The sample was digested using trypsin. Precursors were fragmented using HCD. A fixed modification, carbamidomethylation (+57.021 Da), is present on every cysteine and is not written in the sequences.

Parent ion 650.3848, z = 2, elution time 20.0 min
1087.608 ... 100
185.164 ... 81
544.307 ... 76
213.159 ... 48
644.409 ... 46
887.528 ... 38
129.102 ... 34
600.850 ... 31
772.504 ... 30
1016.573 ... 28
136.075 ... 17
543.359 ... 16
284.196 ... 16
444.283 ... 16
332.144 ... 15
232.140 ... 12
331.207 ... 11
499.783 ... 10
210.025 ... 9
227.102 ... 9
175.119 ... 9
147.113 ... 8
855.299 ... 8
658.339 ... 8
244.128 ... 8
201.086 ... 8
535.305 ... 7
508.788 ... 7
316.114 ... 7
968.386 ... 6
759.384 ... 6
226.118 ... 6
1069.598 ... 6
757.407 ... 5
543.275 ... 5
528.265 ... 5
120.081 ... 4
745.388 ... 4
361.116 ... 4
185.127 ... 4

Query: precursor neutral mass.
With 1.00728 as the proton mass, (m/z − 1.00728) × 2 = 1298.755 Da.

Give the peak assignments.
y1	175.119
y2	232.140
y3	331.207
y5	543.359
y6	644.409
y7	772.504
y8	887.528
y9	1016.573
y9++	508.788
y10	1087.608
y10++	544.307
y11++	600.850
b2	213.159
b3	284.196
b5	528.265
b7	757.407
y9-H2O++	499.783
y10-H2O	1069.598
y10-H2O++	535.305
a2	185.164
IA internal	185.127
AE internal	201.086
DK internal	244.128
AED internal	316.114

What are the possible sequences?
VIAEDKTVIVGR [99%]

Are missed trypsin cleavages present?
n = 1; after K6.

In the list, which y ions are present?
y1, y2, y3, y5, y6, y7, y8, y9, y10 and y11.

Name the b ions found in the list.
b2, b3, b5 and b7.